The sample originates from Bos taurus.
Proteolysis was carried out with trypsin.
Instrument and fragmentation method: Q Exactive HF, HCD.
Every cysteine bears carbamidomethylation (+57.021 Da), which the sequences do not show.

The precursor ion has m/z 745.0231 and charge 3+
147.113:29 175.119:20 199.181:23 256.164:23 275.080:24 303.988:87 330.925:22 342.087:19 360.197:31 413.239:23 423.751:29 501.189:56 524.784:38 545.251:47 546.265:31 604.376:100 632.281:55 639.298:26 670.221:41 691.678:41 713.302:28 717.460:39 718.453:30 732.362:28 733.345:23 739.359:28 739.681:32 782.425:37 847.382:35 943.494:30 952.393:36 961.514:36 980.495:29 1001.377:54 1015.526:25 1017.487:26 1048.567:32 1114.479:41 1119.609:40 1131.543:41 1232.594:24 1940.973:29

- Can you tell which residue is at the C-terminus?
  K, that is, lysine.

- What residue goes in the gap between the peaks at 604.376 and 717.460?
  A residue mass of 113.084, that of leucine or isoleucine (L/I), matches the observed gap of 113.084.

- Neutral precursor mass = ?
  (m/z − 1.00728) × 3 = 2232.047 Da.

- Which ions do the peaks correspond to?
  m/z 147.11: y1 +K
m/z 604.38: y5
m/z 717.46: y6 +I
m/z 423.75: y7^2 +E
m/z 961.51: y8 +D
m/z 1048.57: y9 +S
m/z 524.78: y9^2
m/z 1119.61: y10 +A
m/z 782.43: y14^2
m/z 691.68: y18^3
m/z 275.08: b2 +CN
m/z 670.22: b5 +EEH
m/z 1001.38: b8 +PAY
m/z 501.19: b8^2
m/z 1114.48: b9 +L
m/z 1940.97: y17-H2O
m/z 739.36: precursor-NH3^3

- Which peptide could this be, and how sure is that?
  CNEEHPAYLASDEITTVRK - 99%